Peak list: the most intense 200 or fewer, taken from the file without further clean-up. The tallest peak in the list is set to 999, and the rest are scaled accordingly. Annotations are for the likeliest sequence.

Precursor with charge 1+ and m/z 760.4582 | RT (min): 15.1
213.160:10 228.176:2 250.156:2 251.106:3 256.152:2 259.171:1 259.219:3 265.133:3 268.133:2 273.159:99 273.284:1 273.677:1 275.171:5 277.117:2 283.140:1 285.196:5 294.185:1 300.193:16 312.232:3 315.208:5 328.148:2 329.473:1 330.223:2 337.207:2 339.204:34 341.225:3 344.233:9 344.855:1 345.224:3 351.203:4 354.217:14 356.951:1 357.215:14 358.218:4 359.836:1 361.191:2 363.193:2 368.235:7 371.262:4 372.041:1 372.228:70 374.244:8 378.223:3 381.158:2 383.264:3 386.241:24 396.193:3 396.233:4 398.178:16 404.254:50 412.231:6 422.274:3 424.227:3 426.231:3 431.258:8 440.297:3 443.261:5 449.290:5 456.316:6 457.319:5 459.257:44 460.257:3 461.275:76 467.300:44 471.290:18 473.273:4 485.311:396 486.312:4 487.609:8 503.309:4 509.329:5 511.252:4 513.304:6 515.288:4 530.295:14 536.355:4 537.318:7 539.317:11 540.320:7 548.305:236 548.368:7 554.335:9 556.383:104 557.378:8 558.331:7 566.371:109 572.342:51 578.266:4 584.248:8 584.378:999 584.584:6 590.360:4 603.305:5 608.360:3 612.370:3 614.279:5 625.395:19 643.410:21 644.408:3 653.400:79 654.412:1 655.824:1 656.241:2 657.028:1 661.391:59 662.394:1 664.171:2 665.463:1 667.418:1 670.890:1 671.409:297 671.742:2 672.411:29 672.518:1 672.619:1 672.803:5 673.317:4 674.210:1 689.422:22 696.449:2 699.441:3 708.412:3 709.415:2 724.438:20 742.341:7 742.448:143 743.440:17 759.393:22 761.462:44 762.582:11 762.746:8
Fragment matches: 404.254 is y4, 461.275 is y5, 548.305 is y6, 661.391 is y7, 213.160 is b2, 300.193 is b3, 357.215 is b4, 485.311 is b5, 584.378 is b6, 671.409 is b7, 386.241 is y4-H2O, 443.261 is y5-H2O, 530.295 is y6-H2O, 339.204 is b4-H2O, 467.300 is b5-H2O, 566.371 is b6-H2O, 653.400 is b7-H2O, 457.319 is a5, 556.383 is a6, 643.410 is a7, 742.448 is p-H2O, 743.440 is p-NH3, 228.176 is KV internal, 273.159 is SGK internal, 285.196 is GKV internal, 315.208 is KVS internal, 372.228 is SGKV internal, 358.218 is b4 iso1, 486.312 is b5 iso1, 557.378 is a6 iso1, 644.408 is a7 iso1, 654.412 is b7-H2O iso1, 662.394 is y7 iso1, 672.411 is b7 iso1
Putative peptide: VLSGKVSA - 99%
Formula: C33H61N9O11
Calculated mass: 759.4491 Da
Mass error: +2.5 ppm
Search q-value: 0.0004
Neutral mass: 759.451 Da

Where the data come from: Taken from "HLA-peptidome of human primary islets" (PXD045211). Sample organism: Homo sapiens. Undigested sample; no protease applied. These spectra were measured on timsTOF SCP.